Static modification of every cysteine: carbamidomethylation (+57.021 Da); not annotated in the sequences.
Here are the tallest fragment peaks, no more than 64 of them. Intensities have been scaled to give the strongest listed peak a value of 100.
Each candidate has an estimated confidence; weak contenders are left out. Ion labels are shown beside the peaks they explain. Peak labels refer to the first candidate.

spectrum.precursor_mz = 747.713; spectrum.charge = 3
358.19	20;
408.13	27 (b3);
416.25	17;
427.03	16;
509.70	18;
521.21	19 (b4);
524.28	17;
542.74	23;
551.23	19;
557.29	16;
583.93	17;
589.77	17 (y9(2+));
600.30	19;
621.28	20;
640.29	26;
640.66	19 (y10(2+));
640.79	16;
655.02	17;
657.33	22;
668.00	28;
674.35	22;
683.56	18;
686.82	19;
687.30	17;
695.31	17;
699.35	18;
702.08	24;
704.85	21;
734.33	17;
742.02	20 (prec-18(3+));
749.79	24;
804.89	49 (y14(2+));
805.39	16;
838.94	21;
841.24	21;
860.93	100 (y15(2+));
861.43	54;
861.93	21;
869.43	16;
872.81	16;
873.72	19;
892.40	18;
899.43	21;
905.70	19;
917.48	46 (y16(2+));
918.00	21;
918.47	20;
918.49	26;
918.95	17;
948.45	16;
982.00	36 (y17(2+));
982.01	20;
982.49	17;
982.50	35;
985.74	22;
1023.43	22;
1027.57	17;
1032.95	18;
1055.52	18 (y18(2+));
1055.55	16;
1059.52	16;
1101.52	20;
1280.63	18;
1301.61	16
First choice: MFEIISAAVTKSDLQSCVK[GG], probability 55%; MFEIISAAVTK[GG]SDLQSCVK, probability 35%
Too few site-determining ions to place the modification firmly.

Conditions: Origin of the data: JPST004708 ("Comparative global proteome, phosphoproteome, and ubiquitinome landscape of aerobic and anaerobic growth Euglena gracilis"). Sample source (organism): Euglena gracilis. Conditions of this sample: strain: NIES-48; material: cells; treatment: aerobic; medium: nitrogen-free modified Cramer-Myers medium pH 3.5; extract: K-epsilon-GG ubiquitin remnant peptide enrichment; method: timsTOF HT, 60 min gradient, DDA. Proteolytic enzyme: trypsin. Fragment m/z values are accurate only to about 0.5.